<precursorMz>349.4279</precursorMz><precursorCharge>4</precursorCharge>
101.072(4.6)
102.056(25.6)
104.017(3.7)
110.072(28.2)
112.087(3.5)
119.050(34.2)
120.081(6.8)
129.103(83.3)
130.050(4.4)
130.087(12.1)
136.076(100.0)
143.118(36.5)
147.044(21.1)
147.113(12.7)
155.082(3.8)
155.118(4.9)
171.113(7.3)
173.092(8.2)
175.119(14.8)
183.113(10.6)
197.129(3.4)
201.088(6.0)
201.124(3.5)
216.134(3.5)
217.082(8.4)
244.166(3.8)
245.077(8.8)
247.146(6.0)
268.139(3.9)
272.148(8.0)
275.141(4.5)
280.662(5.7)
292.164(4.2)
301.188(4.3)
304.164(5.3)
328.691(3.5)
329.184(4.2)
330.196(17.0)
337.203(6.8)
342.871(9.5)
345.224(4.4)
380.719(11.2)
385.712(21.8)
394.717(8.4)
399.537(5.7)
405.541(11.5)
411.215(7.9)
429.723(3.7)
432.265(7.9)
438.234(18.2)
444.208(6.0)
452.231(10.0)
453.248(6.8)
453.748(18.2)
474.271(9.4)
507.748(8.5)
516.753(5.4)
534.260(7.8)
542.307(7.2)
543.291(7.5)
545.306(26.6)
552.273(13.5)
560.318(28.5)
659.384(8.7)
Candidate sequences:
- YKAEDEVQREK (very strong, 99%)
Elemental formula: C59H95N17O22 | Theoretical neutral mass: 1393.6838 Da | Explained intensity: 52% | Bond coverage: 8 of 10 | Source protein: Heat shock 70 kDa protein 1-like (HSPA1L, P34931) | Protein positions: 527-537 | Precursor neutral mass: 1393.682 Da
Explained peaks: y1 at 147.113, y4 at 560.318, y4^2 at 280.662, y5 at 659.384, y5^2 at 330.196, y6^2 at 394.717, y7^2 at 452.231, y8^2 at 516.753, y9^2 at 552.273, y10^3 at 411.215, b2 at 292.164, y1-H2O at 129.103, y1-NH3 at 130.087, y4-H2O at 542.307, y4-NH3 at 543.291, y4-NH3^2 at 272.148, y6-H2O^2 at 385.712, y8-H2O^2 at 507.748, b2-NH3 at 275.141, int. KAE at 329.184, int. KAED at 444.208, Q immonium at 101.072, E immonium at 102.056, R-NH3 immonium at 112.087, Y immonium at 136.076

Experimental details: organism=Homo sapiens. Sample conditions: material: ejaculated spermatozoa. enzyme=trypsin. Frag. method: HCD.